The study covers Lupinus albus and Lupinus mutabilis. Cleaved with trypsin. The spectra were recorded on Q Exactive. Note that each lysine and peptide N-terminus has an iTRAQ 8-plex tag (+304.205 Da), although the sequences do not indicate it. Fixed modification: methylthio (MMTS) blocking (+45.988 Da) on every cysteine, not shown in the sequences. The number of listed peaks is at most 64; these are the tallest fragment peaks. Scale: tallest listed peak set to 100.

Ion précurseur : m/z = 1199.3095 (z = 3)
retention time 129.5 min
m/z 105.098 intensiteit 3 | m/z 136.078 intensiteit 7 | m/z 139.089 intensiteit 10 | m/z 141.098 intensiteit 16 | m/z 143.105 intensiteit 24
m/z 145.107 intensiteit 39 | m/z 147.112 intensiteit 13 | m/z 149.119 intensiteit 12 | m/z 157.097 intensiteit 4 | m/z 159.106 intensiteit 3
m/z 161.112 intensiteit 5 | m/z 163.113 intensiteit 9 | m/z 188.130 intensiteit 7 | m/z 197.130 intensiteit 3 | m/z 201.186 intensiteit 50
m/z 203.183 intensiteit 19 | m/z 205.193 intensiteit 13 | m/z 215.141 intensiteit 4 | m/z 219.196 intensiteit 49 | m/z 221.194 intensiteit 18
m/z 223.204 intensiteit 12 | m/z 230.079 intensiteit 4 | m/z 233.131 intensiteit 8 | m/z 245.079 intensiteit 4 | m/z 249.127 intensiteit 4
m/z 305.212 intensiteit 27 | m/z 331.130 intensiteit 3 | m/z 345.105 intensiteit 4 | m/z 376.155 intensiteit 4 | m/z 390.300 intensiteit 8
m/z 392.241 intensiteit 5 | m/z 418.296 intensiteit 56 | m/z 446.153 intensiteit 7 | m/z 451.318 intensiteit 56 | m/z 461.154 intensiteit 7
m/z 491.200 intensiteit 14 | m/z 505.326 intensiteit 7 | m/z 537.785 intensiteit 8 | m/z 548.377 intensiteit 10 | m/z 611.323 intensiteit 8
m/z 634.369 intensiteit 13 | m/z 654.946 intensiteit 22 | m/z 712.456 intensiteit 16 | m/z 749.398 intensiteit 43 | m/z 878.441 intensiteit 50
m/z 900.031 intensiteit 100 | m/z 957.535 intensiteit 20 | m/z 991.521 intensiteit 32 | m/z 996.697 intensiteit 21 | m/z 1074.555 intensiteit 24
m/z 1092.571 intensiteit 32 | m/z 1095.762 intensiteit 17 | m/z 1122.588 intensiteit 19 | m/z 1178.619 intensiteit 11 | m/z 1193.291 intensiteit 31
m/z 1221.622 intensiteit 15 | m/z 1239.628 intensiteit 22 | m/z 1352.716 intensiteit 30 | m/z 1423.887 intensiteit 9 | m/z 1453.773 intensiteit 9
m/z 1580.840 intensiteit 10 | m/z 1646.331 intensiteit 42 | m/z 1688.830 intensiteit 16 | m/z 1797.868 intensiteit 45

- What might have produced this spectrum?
  ISEDEITFLTGGDDPYN[Deamidated]DNVVLKK
Confidence: very strong, 98%
Close rivals: -

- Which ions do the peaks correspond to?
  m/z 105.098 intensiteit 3 [unassigned] | m/z 136.078 intensiteit 7 [Imm-Y] | m/z 139.089 intensiteit 10 [unassigned] | m/z 141.098 intensiteit 16 [unassigned] | m/z 143.105 intensiteit 24 [unassigned]
m/z 145.107 intensiteit 39 [unassigned] | m/z 147.112 intensiteit 13 [unassigned] | m/z 149.119 intensiteit 12 [unassigned] | m/z 157.097 intensiteit 4 [unassigned] | m/z 159.106 intensiteit 3 [unassigned]
m/z 161.112 intensiteit 5 [unassigned] | m/z 163.113 intensiteit 9 [unassigned] | m/z 188.130 intensiteit 7 [unassigned] | m/z 197.130 intensiteit 3 [unassigned] | m/z 201.186 intensiteit 50 [unassigned]
m/z 203.183 intensiteit 19 [unassigned] | m/z 205.193 intensiteit 13 [unassigned] | m/z 215.141 intensiteit 4 [unassigned] | m/z 219.196 intensiteit 49 [unassigned] | m/z 221.194 intensiteit 18 [unassigned]
m/z 223.204 intensiteit 12 [unassigned] | m/z 230.079 intensiteit 4 [unassigned] | m/z 233.131 intensiteit 8 [unassigned] | m/z 245.079 intensiteit 4 [unassigned] | m/z 249.127 intensiteit 4 [unassigned]
m/z 305.212 intensiteit 27 [whole tag] | m/z 331.130 intensiteit 3 [unassigned] | m/z 345.105 intensiteit 4 [N[Deamidated]DN internal] | m/z 376.155 intensiteit 4 [unassigned] | m/z 390.300 intensiteit 8 [a1+]
m/z 392.241 intensiteit 5 [unassigned] | m/z 418.296 intensiteit 56 [b1+] | m/z 446.153 intensiteit 7 [unassigned] | m/z 451.318 intensiteit 56 [y1+] | m/z 461.154 intensiteit 7 [unassigned]
m/z 491.200 intensiteit 14 [unassigned] | m/z 505.326 intensiteit 7 [b2+] | m/z 537.785 intensiteit 8 [unassigned] | m/z 548.377 intensiteit 10 [unassigned] | m/z 611.323 intensiteit 8 [unassigned]
m/z 634.369 intensiteit 13 [b3+] | m/z 654.946 intensiteit 22 [y6++] | m/z 712.456 intensiteit 16 [y7++] | m/z 749.398 intensiteit 43 [b4+] | m/z 878.441 intensiteit 50 [b5+]
m/z 900.031 intensiteit 100 [y10++] | m/z 957.535 intensiteit 20 [y11++] | m/z 991.521 intensiteit 32 [b6+] | m/z 996.697 intensiteit 21 [y3+] | m/z 1074.555 intensiteit 24 [b7-H2O+]
m/z 1092.571 intensiteit 32 [b7+] | m/z 1095.762 intensiteit 17 [y4+] | m/z 1122.588 intensiteit 19 [y15++] | m/z 1178.619 intensiteit 11 [unassigned] | m/z 1193.291 intensiteit 31 [parent-H2O+++]
m/z 1221.622 intensiteit 15 [b8-H2O+] | m/z 1239.628 intensiteit 22 [b8+] | m/z 1352.716 intensiteit 30 [b9+] | m/z 1423.887 intensiteit 9 [y7+] | m/z 1453.773 intensiteit 9 [b10+]
m/z 1580.840 intensiteit 10 [unassigned] | m/z 1646.331 intensiteit 42 [unassigned] | m/z 1688.830 intensiteit 16 [unassigned] | m/z 1797.868 intensiteit 45 [b14+]

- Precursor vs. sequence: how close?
  Taking 1199.3097 as the calculated m/z, the error equals -0.2 ppm.

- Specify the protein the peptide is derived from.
  fructokinase (LLUT_LOCUS34290, A0AAV1YH12, Lupinus luteus), residues 209 to 232.